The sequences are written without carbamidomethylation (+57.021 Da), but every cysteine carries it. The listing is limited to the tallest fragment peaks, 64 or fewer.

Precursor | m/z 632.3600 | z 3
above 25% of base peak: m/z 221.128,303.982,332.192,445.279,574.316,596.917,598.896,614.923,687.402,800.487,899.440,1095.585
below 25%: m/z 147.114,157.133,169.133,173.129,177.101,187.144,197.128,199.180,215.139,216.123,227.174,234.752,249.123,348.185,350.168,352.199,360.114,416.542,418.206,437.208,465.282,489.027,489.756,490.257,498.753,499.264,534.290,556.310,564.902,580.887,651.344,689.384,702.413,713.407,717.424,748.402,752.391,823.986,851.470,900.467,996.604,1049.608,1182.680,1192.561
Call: TFTIHLGEPVLLEIGQK, secure, 99%
Formula: C88H143N21O25
Theoretical neutral mass: 1894.0564 Da
Precursor mass error: +0.9 ppm
Explained intensity: 52%
From protein: Solute carrier family 8 member 4a isoform X1 (slc8a4a, A0A8M3B4U8)
Location: 630-646
Protein's organism: Danio rerio
Residues the ladder does not order: T1-F2, I4-L6, G7-E8, G15-Q16
Fragment matches: 147.114: y1 | 169.133: int(PV-CO) | 187.144: int(TI-CO) | 197.128: int(PV) | 199.180: int(LL-CO) | 215.139: int(TI) | 221.128: a2 | 227.174: int(LL) | 249.123: b2 | 332.192: y3 | 350.168: b3 | 352.199: int(TIH) | 445.279: y4 | 465.282: int(TIHL) | 489.756: b9-H2O(2+) | 498.753: b9(2+) | 499.264: int(FTIH) | 556.310: y5-H2O | 574.316: y5 | 687.402: y6 | 713.407: b6 | 800.487: y7 | 823.986: y15(2+) | 996.604: y9 | 1095.585: b10 | 1182.680: y11

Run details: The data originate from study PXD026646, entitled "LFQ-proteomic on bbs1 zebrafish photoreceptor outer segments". Source organism: Danio rerio. Proteolytic enzyme: trypsin. Spectra were acquired by HCD fragmentation; the instrument was Q Exactive HF.